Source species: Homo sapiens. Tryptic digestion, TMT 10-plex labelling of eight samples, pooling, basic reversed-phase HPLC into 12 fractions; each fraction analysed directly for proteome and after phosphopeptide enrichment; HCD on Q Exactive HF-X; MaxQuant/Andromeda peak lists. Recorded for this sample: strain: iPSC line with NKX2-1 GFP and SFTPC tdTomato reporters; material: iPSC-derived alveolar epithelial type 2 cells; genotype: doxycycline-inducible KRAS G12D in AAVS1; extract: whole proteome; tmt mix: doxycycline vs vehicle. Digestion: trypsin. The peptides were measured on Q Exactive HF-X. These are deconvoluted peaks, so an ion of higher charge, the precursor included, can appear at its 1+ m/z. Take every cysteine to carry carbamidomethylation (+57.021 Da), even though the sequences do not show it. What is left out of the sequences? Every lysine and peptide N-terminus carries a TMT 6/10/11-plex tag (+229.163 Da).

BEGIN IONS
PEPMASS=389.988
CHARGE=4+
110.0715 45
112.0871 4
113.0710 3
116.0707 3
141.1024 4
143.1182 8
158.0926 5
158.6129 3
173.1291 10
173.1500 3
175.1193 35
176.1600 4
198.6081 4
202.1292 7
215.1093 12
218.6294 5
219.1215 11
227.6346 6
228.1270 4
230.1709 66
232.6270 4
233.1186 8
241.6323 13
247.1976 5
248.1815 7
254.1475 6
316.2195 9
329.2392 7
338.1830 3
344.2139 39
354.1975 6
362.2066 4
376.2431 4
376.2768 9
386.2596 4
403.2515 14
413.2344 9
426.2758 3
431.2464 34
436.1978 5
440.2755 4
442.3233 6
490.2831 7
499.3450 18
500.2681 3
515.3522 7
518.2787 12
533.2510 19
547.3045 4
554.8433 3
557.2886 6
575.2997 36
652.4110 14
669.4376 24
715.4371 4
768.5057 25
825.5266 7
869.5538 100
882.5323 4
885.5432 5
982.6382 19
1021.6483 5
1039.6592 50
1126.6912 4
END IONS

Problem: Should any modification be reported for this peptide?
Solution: The answer is no.

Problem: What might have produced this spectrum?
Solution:
1. NSSGLTVHKR	very high

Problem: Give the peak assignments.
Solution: 175.12 = y1 | 669.44 = y3 | 768.51 = y4 | 869.55 = y5 | 982.64 = y6 | 1039.66 = y7 | 1126.69 = y8 | 344.21 = b1 | 431.25 = b2 | 518.28 = b3 | 575.30 = b4 | 158.09 = y1-NH3 | 515.35 = y2-NH3 | 652.41 = y3-NH3 | 376.24 = y4-NH3++ | 426.28 = y5-H2O++ | 1021.65 = y7-H2O | 554.84 = y8-H2O++ | 413.23 = b2-H2O | 500.27 = b3-H2O | 557.29 = b4-H2O | 316.22 = a1 | 403.25 = a2 | 490.28 = a3 | 547.30 = a4 | 338.18 = internal-TVH | 110.07 = imm H | 112.09 = imm R-NH3 | 230.17 = whole tag

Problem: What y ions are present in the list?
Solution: y1, y3, y4, y5, y6, y7 and y8.

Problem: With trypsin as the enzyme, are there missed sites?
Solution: Total missed: 1 (after K9).